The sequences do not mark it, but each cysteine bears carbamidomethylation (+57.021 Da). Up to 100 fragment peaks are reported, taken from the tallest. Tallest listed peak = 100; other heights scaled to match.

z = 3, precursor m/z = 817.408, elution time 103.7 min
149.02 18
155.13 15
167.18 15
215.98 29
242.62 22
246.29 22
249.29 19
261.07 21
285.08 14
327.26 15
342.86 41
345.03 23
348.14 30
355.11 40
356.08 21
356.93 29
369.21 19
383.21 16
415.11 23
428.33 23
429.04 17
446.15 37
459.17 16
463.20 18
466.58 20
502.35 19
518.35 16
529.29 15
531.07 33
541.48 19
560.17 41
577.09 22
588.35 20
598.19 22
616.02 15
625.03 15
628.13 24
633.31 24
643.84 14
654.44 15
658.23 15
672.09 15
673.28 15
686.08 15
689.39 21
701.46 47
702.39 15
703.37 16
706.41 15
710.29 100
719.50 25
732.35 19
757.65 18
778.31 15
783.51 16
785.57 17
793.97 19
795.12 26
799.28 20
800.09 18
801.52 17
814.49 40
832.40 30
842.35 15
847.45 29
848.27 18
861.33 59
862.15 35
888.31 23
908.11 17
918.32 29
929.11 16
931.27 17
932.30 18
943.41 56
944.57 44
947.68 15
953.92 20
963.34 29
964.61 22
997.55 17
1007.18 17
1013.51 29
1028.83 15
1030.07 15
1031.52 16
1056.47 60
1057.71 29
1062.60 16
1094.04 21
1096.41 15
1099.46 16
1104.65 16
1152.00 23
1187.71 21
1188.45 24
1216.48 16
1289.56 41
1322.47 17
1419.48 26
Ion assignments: y4 348.14, y5 +D 463.20, y6 +P 560.17, y7 2+ +E 345.03, y9 +GD 861.33, y11 2+ +SL 531.07, y13 2+ +GF 633.31, y14 +G 1322.47, y15 +P 1419.48, y15 2+ 710.29, y19 2+ 953.92, b6 658.23, b8 +LF 918.32, b9 +I 1031.52, y5-NH3 446.15, b9-H2O 1013.51, y9 13C 862.15
Putative peptide: ISESQILFIPGGFSLGDEPDGSGK, probability 0.99
Modifications: none
Monoisotopic mass: 2449.2013 Da
Explained intensity: 24%
Backbone bonds with an ion: 12 of 23
Source protein: Phosphoribosylamine--glycine ligase (purD, D6GSD6)
Location: 1449-1472
Protein's organism: Filifactor alocis
Measured neutral mass: 2449.202 Da
Order not shown by the fragments: I1-Q5, L7-F8, G12-F13, S14-L15, G16-D17, G21-K24

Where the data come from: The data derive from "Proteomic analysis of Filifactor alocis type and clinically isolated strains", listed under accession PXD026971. Source organism: Filifactor alocis. Proteins were cut into peptides with trypsin. Peptides were fragmented with HCD and the spectra were recorded on Orbitrap Fusion. Fragment masses are of low resolution, good to about 0.5 m/z.